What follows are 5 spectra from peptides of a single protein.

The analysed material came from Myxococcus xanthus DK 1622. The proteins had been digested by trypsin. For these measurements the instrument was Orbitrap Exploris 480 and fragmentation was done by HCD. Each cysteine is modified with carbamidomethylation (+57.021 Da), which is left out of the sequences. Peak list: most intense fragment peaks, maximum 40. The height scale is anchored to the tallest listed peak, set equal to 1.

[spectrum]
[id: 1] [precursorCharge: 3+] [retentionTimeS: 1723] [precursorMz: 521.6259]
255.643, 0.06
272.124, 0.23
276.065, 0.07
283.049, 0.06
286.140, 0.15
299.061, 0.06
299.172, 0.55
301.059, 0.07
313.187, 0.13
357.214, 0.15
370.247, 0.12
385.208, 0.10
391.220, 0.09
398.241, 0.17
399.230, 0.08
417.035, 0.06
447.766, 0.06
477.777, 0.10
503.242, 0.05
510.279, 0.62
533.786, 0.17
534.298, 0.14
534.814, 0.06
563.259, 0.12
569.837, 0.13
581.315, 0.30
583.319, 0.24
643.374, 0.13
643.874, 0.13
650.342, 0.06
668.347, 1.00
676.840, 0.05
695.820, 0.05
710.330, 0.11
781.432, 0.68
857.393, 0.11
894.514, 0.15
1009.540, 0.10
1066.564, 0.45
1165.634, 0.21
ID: AINVVGDILSAPHTR 0.99
Fragment ions:
255.643: y4^2
272.124: internal-VGD
286.140: internal-GDI
299.172: b3
313.187: internal-NVV
370.247: a4
385.208: internal-VGDI
391.220: y7^2
398.241: b4
447.766: y8^2
510.279: y4
533.786: y10^2
581.315: y5
583.319: y11^2
650.342: y6-H2O
668.347: y6
781.432: y7
894.514: y8
1009.540: y9
1066.564: y10
1165.634: y11

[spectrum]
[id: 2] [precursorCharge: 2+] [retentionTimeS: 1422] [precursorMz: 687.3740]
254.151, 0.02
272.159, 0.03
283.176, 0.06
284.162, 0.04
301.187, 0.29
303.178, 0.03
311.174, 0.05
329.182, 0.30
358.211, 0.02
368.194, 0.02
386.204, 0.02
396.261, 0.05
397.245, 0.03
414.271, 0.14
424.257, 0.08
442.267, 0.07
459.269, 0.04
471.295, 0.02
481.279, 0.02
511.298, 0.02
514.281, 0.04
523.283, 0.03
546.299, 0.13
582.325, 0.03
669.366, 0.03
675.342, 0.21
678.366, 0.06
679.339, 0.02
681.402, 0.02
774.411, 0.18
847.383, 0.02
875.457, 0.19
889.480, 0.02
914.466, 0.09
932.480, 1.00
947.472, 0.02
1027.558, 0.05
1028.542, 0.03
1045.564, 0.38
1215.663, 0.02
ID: GTGLIGTVESGVQR 0.99
Fragment ions:
254.151: internal-TGL-H2O
272.159: internal-TGL
301.187: a4
303.178: y2
311.174: b4-H2O
329.182: b4
414.271: a5
424.257: b5-H2O
442.267: b5
459.269: y4
481.279: b6-H2O
514.281: y10-H2O^2
523.283: y10^2
546.299: y5
582.325: b7-H2O
675.342: y6
678.366: precursor-H2O^2
774.411: y7
875.457: y8
914.466: y9-H2O
932.480: y9
1027.558: y10-H2O
1028.542: y10-NH3
1045.564: y10
1215.663: y12

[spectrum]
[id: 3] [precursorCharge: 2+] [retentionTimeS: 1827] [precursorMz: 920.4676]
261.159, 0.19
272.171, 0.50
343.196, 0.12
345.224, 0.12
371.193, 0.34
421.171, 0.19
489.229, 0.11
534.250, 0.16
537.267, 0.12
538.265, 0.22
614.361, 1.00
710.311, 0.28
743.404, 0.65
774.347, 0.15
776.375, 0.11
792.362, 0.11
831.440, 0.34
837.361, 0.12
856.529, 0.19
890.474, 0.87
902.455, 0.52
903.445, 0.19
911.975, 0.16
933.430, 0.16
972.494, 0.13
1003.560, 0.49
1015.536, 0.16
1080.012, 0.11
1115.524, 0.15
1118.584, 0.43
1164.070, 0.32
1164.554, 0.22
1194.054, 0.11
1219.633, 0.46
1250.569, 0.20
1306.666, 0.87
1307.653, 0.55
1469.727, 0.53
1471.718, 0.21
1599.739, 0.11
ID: GAIEYSTDLFEPATVAR 0.90
Fragment ions:
261.159: internal-LF
343.196: a4
345.224: y3
371.193: b4
534.250: b5
614.361: y6
743.404: y7
837.361: b8
890.474: y8
1003.560: y9
1118.584: y10
1219.633: y11
1306.666: y12
1469.727: y13

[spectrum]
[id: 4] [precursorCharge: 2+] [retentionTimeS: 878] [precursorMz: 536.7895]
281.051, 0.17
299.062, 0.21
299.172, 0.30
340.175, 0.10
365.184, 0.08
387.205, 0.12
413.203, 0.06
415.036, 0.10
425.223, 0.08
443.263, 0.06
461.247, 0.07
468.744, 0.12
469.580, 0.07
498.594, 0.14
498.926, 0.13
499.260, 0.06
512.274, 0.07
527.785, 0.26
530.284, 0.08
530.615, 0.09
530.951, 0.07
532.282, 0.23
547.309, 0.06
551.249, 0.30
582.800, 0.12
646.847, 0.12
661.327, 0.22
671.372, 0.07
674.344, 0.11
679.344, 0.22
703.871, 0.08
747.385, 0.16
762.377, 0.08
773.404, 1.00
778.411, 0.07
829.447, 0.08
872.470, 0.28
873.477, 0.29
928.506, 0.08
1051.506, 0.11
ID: QAVLEAASGAR 0.95
Fragment ions:
299.172: b3
461.247: y5
527.785: precursor-H2O^2
532.282: y6
661.327: y7
873.477: y9
Likely co-fragmented peptide: LSNKIDSAVKGEMSK [z=3] - y3 365.184, b4 443.263, y5 551.249, b6 671.372, y6 679.344, y7 778.411, b8 829.447, b9 928.506, y10 1051.506

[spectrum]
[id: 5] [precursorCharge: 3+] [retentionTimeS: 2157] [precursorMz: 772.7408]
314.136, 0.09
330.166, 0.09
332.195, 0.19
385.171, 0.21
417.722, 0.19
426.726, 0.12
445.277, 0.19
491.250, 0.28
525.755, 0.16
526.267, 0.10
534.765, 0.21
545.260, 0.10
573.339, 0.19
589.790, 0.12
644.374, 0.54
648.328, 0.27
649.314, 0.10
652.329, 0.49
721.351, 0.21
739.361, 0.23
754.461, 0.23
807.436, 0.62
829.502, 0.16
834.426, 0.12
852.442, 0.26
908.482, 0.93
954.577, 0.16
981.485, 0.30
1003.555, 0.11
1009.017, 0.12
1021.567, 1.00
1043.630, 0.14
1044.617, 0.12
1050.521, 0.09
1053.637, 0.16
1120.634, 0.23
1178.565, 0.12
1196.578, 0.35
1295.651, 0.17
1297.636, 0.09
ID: TPDAPAVSLESQVLTYAQLNAK 0.98
Fragment ions:
314.136: b3
330.166: internal-SLE
332.195: y3
385.171: b4
445.277: y4
573.339: y5
644.374: y6
652.329: b7
721.351: b8-H2O
739.361: b8
807.436: y7
852.442: b9
908.482: y8
981.485: b10
1003.555: y9-H2O
1021.567: y9
1120.634: y10
1178.565: b12-H2O
1196.578: b12
1295.651: b13

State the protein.
Non-ribosomal peptide synthetase/polyketide synthase (MXAN_3779, Q1D5W2).